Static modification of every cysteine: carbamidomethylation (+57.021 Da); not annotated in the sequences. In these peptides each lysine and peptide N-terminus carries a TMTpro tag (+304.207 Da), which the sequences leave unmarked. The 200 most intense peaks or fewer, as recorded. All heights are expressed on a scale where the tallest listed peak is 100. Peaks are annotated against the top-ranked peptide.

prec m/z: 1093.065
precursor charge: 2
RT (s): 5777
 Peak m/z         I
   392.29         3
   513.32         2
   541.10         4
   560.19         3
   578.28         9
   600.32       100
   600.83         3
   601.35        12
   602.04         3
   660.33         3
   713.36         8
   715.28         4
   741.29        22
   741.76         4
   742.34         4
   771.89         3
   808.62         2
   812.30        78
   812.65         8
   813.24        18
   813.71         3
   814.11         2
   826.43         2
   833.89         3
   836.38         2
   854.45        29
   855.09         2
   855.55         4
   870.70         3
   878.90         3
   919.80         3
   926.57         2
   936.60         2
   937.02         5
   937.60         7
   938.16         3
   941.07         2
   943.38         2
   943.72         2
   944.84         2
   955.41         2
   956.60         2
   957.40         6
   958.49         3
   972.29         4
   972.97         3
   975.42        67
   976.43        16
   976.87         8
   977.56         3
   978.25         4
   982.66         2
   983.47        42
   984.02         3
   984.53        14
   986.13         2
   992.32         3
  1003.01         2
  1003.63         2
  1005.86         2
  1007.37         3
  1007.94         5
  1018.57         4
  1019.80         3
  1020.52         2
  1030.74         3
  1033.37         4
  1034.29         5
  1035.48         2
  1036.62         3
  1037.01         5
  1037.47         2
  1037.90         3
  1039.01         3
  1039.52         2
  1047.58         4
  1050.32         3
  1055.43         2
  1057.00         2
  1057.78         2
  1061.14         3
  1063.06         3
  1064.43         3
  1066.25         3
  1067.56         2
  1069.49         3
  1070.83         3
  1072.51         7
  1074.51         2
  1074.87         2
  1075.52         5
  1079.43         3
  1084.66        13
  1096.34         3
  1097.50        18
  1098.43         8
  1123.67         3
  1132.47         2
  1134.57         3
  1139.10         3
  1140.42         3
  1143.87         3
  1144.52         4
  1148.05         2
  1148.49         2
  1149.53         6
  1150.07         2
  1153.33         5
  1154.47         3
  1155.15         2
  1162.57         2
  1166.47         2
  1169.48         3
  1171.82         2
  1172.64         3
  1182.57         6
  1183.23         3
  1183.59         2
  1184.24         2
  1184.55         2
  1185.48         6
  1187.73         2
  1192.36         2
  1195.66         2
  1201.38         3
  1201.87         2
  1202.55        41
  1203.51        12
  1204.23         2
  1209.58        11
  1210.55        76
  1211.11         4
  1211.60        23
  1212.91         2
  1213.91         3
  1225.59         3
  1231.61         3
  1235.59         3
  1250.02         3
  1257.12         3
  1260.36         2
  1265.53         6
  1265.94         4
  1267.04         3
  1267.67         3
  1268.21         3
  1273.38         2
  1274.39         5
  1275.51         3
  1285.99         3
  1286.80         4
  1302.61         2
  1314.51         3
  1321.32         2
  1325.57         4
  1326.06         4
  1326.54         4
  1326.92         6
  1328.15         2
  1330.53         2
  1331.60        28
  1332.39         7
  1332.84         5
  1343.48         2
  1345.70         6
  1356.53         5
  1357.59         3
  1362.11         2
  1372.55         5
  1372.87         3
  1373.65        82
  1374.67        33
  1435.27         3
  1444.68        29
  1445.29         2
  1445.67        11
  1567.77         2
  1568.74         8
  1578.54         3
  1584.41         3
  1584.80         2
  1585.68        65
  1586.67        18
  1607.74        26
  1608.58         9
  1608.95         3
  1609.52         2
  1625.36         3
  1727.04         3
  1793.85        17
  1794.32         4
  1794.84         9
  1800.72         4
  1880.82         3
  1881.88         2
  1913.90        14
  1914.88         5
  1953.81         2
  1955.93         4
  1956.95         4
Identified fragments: 600.32 (y5), 1373.65 (b8), 812.30 (y7), 1210.55 (b7), 975.42 (y8), 1585.68 (b10), 983.47 (b5), 1202.55 (y10), 1374.67 (b8 iso1), 854.45 (b4), 1444.68 (y12), 1331.60 (y11), 1607.74 (y13), 741.29 (b3), 1097.50 (b6), 1586.67 (b10 iso1), 1793.85 (y14), 976.43 (y8 iso1), 1913.90 (b13), 1203.51 (y10 iso1), 578.28 (b2), 1608.58 (y13 iso1), 713.36 (a3), 1568.74 (b10-NH3), 1098.43 (b6 iso1), 957.40 (y8-H2O), 1914.88 (b13 iso1), 1800.72 (b12), 715.28 (y6), 1069.49 (a6), 1079.43 (b6-H2O), 560.19 (b2-H2O), 513.32 (y4), 1567.77 (b10-H2O), 826.43 (a4), 955.41 (a5), 836.38 (b4-H2O)
Top hit: SWYLENIYPDSQIPR, 99%
Modifications: only the fixed ones | Elemental formula: C95[13C]7H150N22[15N]2O29 | Cleavages seen: 13 of 14 | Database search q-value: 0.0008 | Observed mass: 2184.115 Da | Residues the ladder does not order: P14-R15

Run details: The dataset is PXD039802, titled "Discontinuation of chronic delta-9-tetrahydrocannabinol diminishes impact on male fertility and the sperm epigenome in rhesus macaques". The sample derives from Macaca mulatta. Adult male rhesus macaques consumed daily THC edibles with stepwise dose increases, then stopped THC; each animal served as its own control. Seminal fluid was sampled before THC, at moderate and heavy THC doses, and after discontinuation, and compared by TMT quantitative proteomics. Conditions of this sample: run type: fraction series; material: seminal fluid; mixed conditions: pre-THC, moderate THC, heavy THC and post-discontinuation samples plus pooled reference. Digestion of the proteins employed trypsin. Recorded on Orbitrap Fusion. Fragment masses are of low resolution, good to about 0.5 m/z.